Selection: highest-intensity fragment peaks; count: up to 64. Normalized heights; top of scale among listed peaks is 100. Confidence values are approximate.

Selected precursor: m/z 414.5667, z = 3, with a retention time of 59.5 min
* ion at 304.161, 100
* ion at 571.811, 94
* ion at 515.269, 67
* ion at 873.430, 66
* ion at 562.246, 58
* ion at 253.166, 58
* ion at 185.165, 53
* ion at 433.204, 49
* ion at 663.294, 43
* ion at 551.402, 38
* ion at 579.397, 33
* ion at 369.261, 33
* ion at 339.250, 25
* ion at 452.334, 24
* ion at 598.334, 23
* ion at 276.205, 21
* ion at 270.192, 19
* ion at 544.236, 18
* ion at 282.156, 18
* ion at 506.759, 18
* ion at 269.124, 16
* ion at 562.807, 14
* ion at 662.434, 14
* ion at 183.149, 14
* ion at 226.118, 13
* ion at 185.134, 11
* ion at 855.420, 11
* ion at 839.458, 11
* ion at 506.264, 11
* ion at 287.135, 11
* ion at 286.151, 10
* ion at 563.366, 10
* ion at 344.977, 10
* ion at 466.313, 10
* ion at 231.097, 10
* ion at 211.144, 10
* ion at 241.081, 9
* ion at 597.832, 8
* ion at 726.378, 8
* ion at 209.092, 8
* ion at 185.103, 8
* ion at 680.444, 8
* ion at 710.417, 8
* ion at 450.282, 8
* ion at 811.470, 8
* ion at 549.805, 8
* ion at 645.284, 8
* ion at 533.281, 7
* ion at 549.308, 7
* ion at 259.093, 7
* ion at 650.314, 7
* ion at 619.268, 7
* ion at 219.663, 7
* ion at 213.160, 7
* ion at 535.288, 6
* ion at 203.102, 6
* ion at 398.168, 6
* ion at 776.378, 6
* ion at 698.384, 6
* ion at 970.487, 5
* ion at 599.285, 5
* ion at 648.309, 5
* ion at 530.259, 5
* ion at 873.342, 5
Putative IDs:
1. VIRPITEEER (prob. 0.99)
Monoisotopic mass: 1240.6776 Da; Backbone bonds with an ion: 8 of 9; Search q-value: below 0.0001; From protein: Acetyltransferase, CysE/LacA/LpxA/NodL family (CT1899, Q8KB90); Location: 133-142; Species: Chlorobaculum tepidum; Order not fixed by the main ion series: E9-R10
Matched peaks:
* ion at 304.161, 100 = y2
* ion at 571.811, 94 = y9++
* ion at 515.269, 67 = y8++
* ion at 873.430, 66 = y7
* ion at 562.246, 58 = y4
* ion at 253.166, 58 = unknown
* ion at 185.165, 53 = a2
* ion at 433.204, 49 = y3
* ion at 663.294, 43 = y5
* ion at 551.402, 38 = a5
* ion at 579.397, 33 = b5
* ion at 369.261, 33 = b3
* ion at 339.250, 25 = unknown
* ion at 452.334, 24 = unknown
* ion at 598.334, 23 = unknown
* ion at 276.205, 21 = unknown
* ion at 270.192, 19 = internal IR
* ion at 544.236, 18 = y4-H2O
* ion at 282.156, 18 = unknown
* ion at 506.759, 18 = y8-NH3++
* ion at 269.124, 16 = unknown
* ion at 562.807, 14 = y9-H2O++
* ion at 662.434, 14 = b6-H2O
* ion at 183.149, 14 = internal PI-CO
* ion at 226.118, 13 = unknown
* ion at 185.134, 11 = b3++
* ion at 855.420, 11 = y7-H2O
* ion at 839.458, 11 = unknown
* ion at 506.264, 11 = y8-H2O++
* ion at 287.135, 11 = y2-NH3
* ion at 286.151, 10 = y2-H2O
* ion at 563.366, 10 = unknown
* ion at 344.977, 10 = unknown
* ion at 466.313, 10 = b4
* ion at 231.097, 10 = internal TE
* ion at 211.144, 10 = internal PI
* ion at 241.081, 9 = internal EE-H2O
* ion at 597.832, 8 = unknown
* ion at 726.378, 8 = unknown
* ion at 209.092, 8 = unknown
* ion at 185.103, 8 = unknown
* ion at 680.444, 8 = b6
* ion at 710.417, 8 = unknown
* ion at 450.282, 8 = unknown
* ion at 811.470, 8 = unknown
* ion at 549.805, 8 = unknown
* ion at 645.284, 8 = y5-H2O
* ion at 533.281, 7 = unknown
* ion at 549.308, 7 = unknown
* ion at 259.093, 7 = internal EE
* ion at 650.314, 7 = unknown
* ion at 619.268, 7 = unknown
* ion at 219.663, 7 = unknown
* ion at 213.160, 7 = b2
* ion at 535.288, 6 = unknown
* ion at 203.102, 6 = internal TE-CO
* ion at 398.168, 6 = unknown
* ion at 776.378, 6 = y6
* ion at 698.384, 6 = unknown
* ion at 970.487, 5 = unknown
* ion at 599.285, 5 = unknown
* ion at 648.309, 5 = unknown
* ion at 530.259, 5 = unknown
* ion at 873.342, 5 = unknown

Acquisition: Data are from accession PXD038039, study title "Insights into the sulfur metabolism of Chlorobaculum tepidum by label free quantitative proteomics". The sample derives from Chlorobaculum tepidum TLS. Conditions of this sample: material: whole cell lysate; time: 40 hours post incubation. Enzyme used for proteolysis: trypsin. Fragmentation technique: HCD.